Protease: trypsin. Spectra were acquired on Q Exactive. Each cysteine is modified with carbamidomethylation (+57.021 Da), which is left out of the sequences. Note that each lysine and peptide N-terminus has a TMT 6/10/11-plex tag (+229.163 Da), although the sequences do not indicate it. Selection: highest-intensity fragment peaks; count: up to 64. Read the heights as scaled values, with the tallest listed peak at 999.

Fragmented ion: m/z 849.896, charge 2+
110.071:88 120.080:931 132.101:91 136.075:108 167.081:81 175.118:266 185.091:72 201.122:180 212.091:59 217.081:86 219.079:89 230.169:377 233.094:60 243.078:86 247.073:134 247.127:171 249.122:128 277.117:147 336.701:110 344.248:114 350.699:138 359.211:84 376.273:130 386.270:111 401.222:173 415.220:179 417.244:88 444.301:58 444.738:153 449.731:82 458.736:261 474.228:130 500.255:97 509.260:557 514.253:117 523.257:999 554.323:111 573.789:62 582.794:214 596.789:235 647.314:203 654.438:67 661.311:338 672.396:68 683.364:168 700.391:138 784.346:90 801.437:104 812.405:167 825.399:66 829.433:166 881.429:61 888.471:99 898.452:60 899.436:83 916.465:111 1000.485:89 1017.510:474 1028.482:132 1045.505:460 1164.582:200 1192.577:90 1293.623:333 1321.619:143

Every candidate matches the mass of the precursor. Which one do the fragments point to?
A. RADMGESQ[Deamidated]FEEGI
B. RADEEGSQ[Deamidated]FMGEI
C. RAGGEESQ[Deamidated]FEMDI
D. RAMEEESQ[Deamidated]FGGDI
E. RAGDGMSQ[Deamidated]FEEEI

Result: C, RAGGEESQ[Deamidated]FEMDI. Number of matched b and y ions: 3 for A, 3 for B, 15 for C, 4 for D and 3 for E.

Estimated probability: 99%
Assignments:
- 120.080: imm. F
- 132.101: y1
- 217.081: int. ES
- 219.079: int. MD-CO
- 230.169: whole tag
- 247.073: int. MD
- 247.127: y2
- 249.122: int. Q[Deamidated]F-CO
- 277.117: int. Q[Deamidated]F
- 386.270: b1
- 415.220: b6++
- 449.731: b7-H2O++
- 458.736: b7++
- 514.253: b8-H2O++
- 523.257: b8++
- 554.323: b4-NH3
- 596.789: b9++
- 661.311: b10++
- 672.396: a5
- 683.364: b5-NH3
- 700.391: b5
- 784.346: b12++
- 801.437: a6
- 812.405: b6-NH3
- 829.433: b6
- 888.471: a7
- 898.452: b7-H2O
- 899.436: b7-NH3
- 916.465: b7
- 1017.510: a8
- 1028.482: b8-NH3
- 1045.505: b8
- 1164.582: a9
- 1192.577: b9
- 1293.623: a10
- 1321.619: b10